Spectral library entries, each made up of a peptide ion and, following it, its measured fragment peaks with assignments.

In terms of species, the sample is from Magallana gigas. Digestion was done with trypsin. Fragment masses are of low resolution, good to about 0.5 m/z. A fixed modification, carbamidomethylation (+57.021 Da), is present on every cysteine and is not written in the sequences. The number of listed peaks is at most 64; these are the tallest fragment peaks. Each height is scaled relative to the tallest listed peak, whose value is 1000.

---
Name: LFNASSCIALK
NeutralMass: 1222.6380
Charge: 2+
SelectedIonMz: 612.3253
mz_array: [233.18,244.20,245.15,261.20,358.28,359.27,375.26,418.28,441.27,446.27,473.43,482.12,496.47,521.25,522.21,552.11,555.59,559.34,560.49,567.39,569.43,570.30,571.27,576.03,578.48,584.53,585.67,591.24,594.15,595.26,600.26,601.27,602.58,603.50,604.39,634.40,635.34,666.32,676.47,683.37,684.31,685.46,691.21,736.51,738.11,745.02,753.61,763.42,764.41,772.04,778.41,779.45,788.00,795.64,846.30,847.33,849.40,850.43,853.64,879.38,961.39,963.43,964.42,1077.49]
intensity_array: [189,234,124,167,294,151,193,97,99,272,99,130,131,478,312,131,166,97,139,107,403,275,204,112,118,103,138,115,739,698,344,96,864,1000,213,246,193,134,124,329,271,111,329,101,182,123,124,99,135,217,727,202,127,172,123,160,312,113,246,162,103,846,307,141]
label: ["a2",null,null,"b2",null,null,"b3","a4",null,"b4",null,null,null,null,null,null,null,null,null,null,null,null,null,null,null,null,null,null,null,null,null,null,null,"prec-H2O++",null,null,null,null,null,null,null,null,"y6",null,null,null,null,null,null,null,"y7","y7 isotope",null,null,null,null,"y8","y8 isotope",null,null,null,"y9",null,"b10"]
Assignment confidence: 99%

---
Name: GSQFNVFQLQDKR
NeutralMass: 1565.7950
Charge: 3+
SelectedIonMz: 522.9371
mz_array: [215.16,226.25,248.27,249.25,255.13,273.27,303.34,394.51,420.32,431.23,441.54,451.60,463.49,468.00,469.16,469.94,475.26,486.59,487.32,488.57,494.48,498.33,500.37,501.50,502.40,503.69,504.36,505.55,506.48,507.54,508.36,511.43,513.62,514.57,515.28,516.48,517.21,574.54,575.45,614.39,615.38,616.38,620.25,633.41,646.10,648.10,648.99,653.75,660.53,661.62,668.45,669.69,670.68,671.57,676.65,677.37,678.00,689.41,703.60,704.51,712.13,712.98,731.65,743.41]
intensity_array: [32,26,29,29,31,27,96,30,38,36,64,236,30,159,179,54,604,29,27,30,29,33,36,45,57,35,87,129,60,54,36,603,75,108,31,25,283,257,54,42,52,23,28,28,30,1000,180,24,40,73,32,69,53,26,361,118,46,24,124,41,556,116,26,68]
label: [null,null,null,null,null,"b3","y2",null,"b4",null,null,null,null,"y7++",null,null,"y11+++",null,null,null,null,null,null,null,null,null,"y12+++",null,null,null,null,"b9++",null,null,null,null,null,"y9++",null,null,null,null,null,null,null,"y10++",null,null,null,null,null,null,null,null,null,null,null,null,null,null,"y11++",null,null,null]
Assignment confidence: 99%

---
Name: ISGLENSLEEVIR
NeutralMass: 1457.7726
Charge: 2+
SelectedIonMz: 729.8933
mz_array: [240.20,258.26,288.26,343.28,369.29,371.29,387.36,472.32,482.31,500.28,501.21,516.35,517.32,597.30,601.45,612.44,614.32,621.06,622.15,629.99,645.39,646.36,655.55,656.45,664.56,666.36,673.56,683.48,684.40,701.39,702.64,703.76,707.60,712.20,713.18,721.02,722.08,758.50,759.46,796.48,797.54,814.36,845.54,846.53,926.52,941.58,942.60,943.46,953.49,959.52,960.52,970.18,971.16,1070.65,1071.63,1072.53,1088.55,1089.57,1171.60,1172.66,1201.70,1258.71,1259.66,1284.66]
intensity_array: [55,77,195,173,54,64,268,56,49,124,57,393,70,86,51,50,148,194,59,230,558,194,54,57,135,83,471,66,120,103,75,62,51,313,95,1000,70,409,146,59,64,92,494,178,97,59,70,110,54,806,365,58,202,77,113,79,743,328,120,60,53,171,115,129]
label: ["b3-H2O","b3","y2","a4","y3-H2O","b4","y3","a5","b5-H2O","b5",null,"y4","y4 isotope","b6-NH3","y10++",null,"b6","y11-H2O++",null,"y11++","y5","y5 isotope",null,null,"y12-H2O++",null,"y12++","b7-H2O","b7-NH3","b7",null,null,null,null,null,"prec-H2O++",null,"y6","y6 isotope","b8-H2O","b8-NH3","b8","y7","y7 isotope","b9-NH3","y8-H2O","y8-NH3","b9",null,"y8","y8 isotope",null,null,"y9-H2O","y9-NH3","b10","y9","y9 isotope","b11","b11 isotope","y10","y11","y11 isotope","b12"]
Assignment confidence: 99%